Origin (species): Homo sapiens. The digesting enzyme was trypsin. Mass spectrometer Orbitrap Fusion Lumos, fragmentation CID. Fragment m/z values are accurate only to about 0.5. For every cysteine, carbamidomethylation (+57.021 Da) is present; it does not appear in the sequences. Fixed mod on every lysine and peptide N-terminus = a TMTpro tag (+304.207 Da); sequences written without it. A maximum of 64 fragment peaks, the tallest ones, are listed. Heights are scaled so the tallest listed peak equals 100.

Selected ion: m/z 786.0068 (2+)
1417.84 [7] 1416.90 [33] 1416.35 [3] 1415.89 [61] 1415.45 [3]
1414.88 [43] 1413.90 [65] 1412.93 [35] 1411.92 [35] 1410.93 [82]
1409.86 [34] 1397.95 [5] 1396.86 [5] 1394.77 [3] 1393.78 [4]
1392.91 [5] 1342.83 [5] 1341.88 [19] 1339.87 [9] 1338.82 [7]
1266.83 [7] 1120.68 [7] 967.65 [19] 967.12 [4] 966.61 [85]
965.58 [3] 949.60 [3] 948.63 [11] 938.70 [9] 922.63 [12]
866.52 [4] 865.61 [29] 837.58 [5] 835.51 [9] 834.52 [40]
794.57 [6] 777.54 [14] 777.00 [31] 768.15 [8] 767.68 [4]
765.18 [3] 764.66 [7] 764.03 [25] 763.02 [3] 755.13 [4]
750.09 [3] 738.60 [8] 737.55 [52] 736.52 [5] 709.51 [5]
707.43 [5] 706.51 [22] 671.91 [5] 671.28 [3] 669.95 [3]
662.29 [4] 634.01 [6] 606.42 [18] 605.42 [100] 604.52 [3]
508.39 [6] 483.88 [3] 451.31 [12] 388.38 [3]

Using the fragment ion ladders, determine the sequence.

For the precursor at m/z 786.0068 in charge state 2+, the neutral mass is 1569.999 Da.

Reading from the C-terminal end, the y series starts at water plus a proton (19.018):
y1 451.31: +432.29 = K(+304.21)
y2 508.39: +57.08 = G
y3 605.42: +97.03 = P
y4 706.51: +101.09 = T
y? 834.52: +128.01 = a gap that could be Q, or A + G
Last y ion to whole peptide (MH+): 736.49 = K(+304.21) with the terminal +304.21

b ladder from the N-terminus, baseline proton = 1.007:
b1 737.55: +736.54 = K(+304.21) with the terminal +304.21
b2 794.57: +57.02 = G
b3 865.61: +71.04 = A
b4 966.61: +101.00 = T
b6 1120.68: +154.07 = a gap that could be G + P
From the last b ion to the whole peptide (MH+, less water): 432.32 = K(+304.21)

Match: KGATPGK, calculated mass 1570.002 Da.

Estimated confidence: almost certain
Marked peaks:
* 605.42 = y3
* 966.61 = b4
* 737.55 = b1
* 834.52 = y6
* 777.00 = precursor-H2O++
* 865.61 = b3
* 706.51 = y4
* 606.42 = y3 M+1
* 777.54 = y5 or b2-NH3
* 451.31 = y1
* 948.63 = b4-H2O
* 938.70 = a4
* 835.51 = y6 M+1
* 738.60 = b1 M+1
* 1120.68 = b6
* 794.57 = b2
* 508.39 = y2
* 707.43 = y4 M+1
* 837.58 = a3
* 709.51 = a1
* 866.52 = b3 M+1